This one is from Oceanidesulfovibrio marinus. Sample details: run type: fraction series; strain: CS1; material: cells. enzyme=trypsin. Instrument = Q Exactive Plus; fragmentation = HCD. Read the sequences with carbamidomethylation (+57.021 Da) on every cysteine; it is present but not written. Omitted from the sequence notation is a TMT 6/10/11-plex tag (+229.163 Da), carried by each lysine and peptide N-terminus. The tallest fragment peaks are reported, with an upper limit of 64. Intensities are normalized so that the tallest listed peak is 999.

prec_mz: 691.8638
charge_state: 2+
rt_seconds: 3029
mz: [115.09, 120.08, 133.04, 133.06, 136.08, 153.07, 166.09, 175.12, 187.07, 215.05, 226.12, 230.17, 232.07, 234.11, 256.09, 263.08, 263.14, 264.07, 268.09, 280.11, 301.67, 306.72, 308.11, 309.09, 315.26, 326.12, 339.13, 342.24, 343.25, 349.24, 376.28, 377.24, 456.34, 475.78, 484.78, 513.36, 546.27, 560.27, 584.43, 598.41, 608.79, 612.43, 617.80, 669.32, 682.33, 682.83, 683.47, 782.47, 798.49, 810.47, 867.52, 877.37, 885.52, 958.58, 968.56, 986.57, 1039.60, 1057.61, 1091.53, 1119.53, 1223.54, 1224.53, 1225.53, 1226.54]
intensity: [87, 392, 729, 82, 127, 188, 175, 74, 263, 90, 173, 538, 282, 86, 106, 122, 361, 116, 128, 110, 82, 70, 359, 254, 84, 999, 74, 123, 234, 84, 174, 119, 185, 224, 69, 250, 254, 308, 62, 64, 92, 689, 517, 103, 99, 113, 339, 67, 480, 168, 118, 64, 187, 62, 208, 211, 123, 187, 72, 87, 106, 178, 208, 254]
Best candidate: ILGVADSTACF
Estimated confidence: 0.99
Chemical formula: C58[13C]4H100N13[15N]O19S
Precursor mass error: +1.2 ppm
Explained intensity: 51%
Cleavages seen: 10 of 10
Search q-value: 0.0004
Peptide ends: one end was not made by the enzyme
Peak labels: 326.12 = y_2, 133.04 = immonium C(cam), 612.43 = b_4, 230.17 = tag ion, 798.49 = b_6, 120.08 = immonium F, 308.11 = y_2-H2O, 683.47 = b_5, 513.36 = b_3, 343.25 = b_1, 986.57 = b_8, 968.56 = b_8-H2O, 1057.61 = b_9, 885.52 = b_7, 456.34 = b_2, 166.09 = y_1, 1039.60 = b_9-H2O, 867.52 = b_7-H2O, 315.26 = a_1, 584.43 = a_4, 958.58 = a_8